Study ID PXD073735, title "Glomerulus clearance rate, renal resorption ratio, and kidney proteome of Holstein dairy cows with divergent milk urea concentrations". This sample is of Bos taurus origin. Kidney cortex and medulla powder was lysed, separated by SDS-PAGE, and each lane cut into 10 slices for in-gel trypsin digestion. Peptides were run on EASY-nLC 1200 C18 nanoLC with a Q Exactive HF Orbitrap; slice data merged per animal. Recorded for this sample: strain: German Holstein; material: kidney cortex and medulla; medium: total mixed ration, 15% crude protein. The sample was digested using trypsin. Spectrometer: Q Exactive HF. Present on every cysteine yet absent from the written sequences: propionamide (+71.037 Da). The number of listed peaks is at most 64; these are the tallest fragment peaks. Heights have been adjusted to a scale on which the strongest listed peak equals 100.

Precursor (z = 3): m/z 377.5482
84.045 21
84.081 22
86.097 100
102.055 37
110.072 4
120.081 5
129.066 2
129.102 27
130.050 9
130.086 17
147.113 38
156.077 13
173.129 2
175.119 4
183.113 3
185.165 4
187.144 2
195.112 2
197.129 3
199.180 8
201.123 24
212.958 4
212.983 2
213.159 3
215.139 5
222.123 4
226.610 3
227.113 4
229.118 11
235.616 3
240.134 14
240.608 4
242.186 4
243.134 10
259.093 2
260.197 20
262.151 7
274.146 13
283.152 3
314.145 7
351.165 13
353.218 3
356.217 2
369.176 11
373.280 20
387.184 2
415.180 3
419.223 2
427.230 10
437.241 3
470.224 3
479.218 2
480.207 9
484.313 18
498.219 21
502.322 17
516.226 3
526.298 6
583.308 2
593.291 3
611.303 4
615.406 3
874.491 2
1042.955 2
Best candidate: EKEELELLK (near certain)
Modified residues: none | Theoretical neutral mass: 1129.6231 Da | Intensity explained: 66% | Backbone bonds with an ion: 6 of 8 | Source protein: Mitochondrial proton/calcium exchanger protein (LETM1, Q0VCA3) | Location: 557-565 | Residues the ladder does not order: E1-E3
Explained peaks:
147.113 → y1
260.197 → y2
373.280 → y3
187.144 → y3++
502.322 → y4
615.406 → y5
387.184 → b3
516.226 → b4
129.102 → y1-H2O
130.086 → y1-NH3
242.186 → y2-H2O
484.313 → y4-H2O
240.134 → b2-H2O
369.176 → b3-H2O
498.219 → b4-H2O
611.303 → b5-H2O
102.055 → a1
215.139 → internal EL-CO
243.134 → internal EL
259.093 → internal EE
356.217 → internal LEL
84.045 → E-H2O immonium
84.081 → K-NH3 immonium
86.097 → L/I immonium